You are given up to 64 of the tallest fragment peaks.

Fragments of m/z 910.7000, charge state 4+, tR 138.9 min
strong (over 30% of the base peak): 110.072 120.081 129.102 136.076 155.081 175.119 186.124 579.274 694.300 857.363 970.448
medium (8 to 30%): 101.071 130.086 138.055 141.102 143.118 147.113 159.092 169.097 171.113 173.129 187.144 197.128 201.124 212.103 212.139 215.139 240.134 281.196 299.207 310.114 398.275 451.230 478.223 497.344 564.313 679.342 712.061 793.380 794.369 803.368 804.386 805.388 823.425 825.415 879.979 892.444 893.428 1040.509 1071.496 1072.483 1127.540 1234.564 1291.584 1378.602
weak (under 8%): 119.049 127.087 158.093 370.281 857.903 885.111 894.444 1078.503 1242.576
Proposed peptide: GKLVVGHDLKHDFQALKEDMSGYTIYDTSTDR - 0.90
Calculated mass: 3638.7675 Da; Explained intensity: 60%; Organism: Homo sapiens; Observed mass: 3638.771 Da
Annotation: {"imm(Q)": 101.071, "imm(H)": 110.072, "imm(F)": 120.081, "imm(Y)": 136.076, "b3-H2O++": 141.102, "y1-NH3": 158.093, "b2-NH3": 169.097, "y1": 175.119, "b2": 186.124, "internal TI-CO": 187.144, "internal TI-H2O": 197.128, "internal TI": 215.139, "b3-H2O": 281.196, "b3": 299.207, "internal GHD": 310.114, "a4": 370.281, "b4": 398.275, "y4": 478.223, "b5": 497.344, "y5": 579.274, "y6": 694.300, "y7": 857.363, "b16++": 879.979, "y8": 970.448, "y9": 1071.496, "y10": 1234.564, "y11": 1291.584, "y12": 1378.602}

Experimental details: Sample origin: Homo sapiens. Conditions of this sample: material: peripheral blood mononuclear cells; treatment: inflammatory stimulation plus dexamethasone; extract: nuclear proteins; method: Q Exactive LC-MS/MS. Enzyme used for proteolysis: trypsin. Peptides were fragmented with HCD.